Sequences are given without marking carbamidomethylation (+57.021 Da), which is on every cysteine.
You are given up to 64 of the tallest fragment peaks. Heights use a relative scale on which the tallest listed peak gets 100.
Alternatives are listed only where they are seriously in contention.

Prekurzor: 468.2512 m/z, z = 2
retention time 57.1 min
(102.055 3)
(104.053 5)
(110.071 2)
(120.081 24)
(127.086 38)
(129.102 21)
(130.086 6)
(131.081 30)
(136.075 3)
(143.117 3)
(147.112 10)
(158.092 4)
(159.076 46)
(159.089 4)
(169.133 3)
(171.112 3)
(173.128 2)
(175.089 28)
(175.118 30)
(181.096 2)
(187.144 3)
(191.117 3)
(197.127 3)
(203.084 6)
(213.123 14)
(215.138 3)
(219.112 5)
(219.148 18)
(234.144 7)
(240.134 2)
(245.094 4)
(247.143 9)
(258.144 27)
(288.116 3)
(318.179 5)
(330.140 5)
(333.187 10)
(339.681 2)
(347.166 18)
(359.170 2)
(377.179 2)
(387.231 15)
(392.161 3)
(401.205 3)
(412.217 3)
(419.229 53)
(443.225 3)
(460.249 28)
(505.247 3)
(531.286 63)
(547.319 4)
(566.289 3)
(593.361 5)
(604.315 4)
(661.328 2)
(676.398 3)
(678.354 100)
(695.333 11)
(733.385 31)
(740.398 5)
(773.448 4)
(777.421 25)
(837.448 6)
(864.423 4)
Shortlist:
1) SAVFALGDR (confidence 0.99)
Monoisotopic mass: 934.4872 Da
Precursor mass error: +0.7 ppm
Share of listed intensity explained: 57%
Order taken from the database: S1-A2, G7-D8
Ion assignments: y1 175.118, y3 347.166, y4 460.249, y5 531.286, y6 678.354, y6++ 339.681, y7 777.421, b2 159.076, b3 258.144, y1-NH3 158.092, y3-NH3 330.140, y4-NH3 443.225, y6-NH3 661.328, b3-H2O 240.134, a2 131.081, int. AV-CO 143.117, int. AV 171.112, int. FA-CO 191.117, int. FA 219.112, int. VF-CO 219.148, int. VF 247.143, int. AVF 318.179, Imm-F 120.081
Likely interfering peptide: VPM[Oxidation]FIVSK (2+, m/z 468.76): y1 147.112, b2 197.127, y2 234.144, y5 593.361, b5 604.315, y6 740.398, y7 837.448

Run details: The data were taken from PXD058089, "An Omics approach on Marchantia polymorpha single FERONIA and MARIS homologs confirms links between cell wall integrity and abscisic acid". Species of origin: Marchantia polymorpha. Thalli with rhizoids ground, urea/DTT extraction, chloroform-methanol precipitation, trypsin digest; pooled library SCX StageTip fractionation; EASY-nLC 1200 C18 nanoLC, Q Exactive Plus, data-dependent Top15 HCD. Experimental condition: run type: fraction series; material: thallus with rhizoids; pooled conditions: Tak-1, Tak-2, Mpfer-1, Mpmri-1; extract: strong cation exchange fractionation; fraction: SCX fraction 8. Protein cleavage by trypsin. Measured on Q Exactive Plus (HCD).